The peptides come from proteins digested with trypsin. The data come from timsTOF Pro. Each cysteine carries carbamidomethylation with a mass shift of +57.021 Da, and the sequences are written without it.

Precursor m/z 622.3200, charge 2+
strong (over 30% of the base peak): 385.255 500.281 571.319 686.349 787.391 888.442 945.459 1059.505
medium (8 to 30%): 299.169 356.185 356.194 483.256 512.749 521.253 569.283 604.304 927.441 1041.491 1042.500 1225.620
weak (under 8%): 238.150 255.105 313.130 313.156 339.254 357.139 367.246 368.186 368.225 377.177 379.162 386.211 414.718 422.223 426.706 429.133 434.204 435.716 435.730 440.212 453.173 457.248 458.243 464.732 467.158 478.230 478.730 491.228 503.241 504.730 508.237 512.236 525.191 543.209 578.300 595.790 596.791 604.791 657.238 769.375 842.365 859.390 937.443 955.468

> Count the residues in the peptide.
The peptide is 12 residues long.

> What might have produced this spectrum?
ALNGTTDADPIR
Match confidence: almost certain, 99%
Not ruled out: none

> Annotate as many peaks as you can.
299.169 is b3; 356.194 is b4; 367.246 is y3-H2O; 368.225 is y3-NH3; 385.255 is y3; 435.716 is y8-H2O++; 440.212 is b5-NH3; 457.248 is b5; 483.256 is y4-NH3; 500.281 is y4; 521.253 is y10-H2O++; 571.319 is y5; 686.349 is y6; 769.375 is y7-H2O; 787.391 is y7; 842.365 is b9-NH3; 859.390 is b9; 888.442 is y8; 927.441 is y9-H2O; 945.459 is y9; 1041.491 is y10-H2O; 1042.500 is y10-H2O M+1; 1059.505 is y10

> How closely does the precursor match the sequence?
Compared with the calculated m/z (622.3175), the error amounts to +4.0 ppm.

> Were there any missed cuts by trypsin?
None present.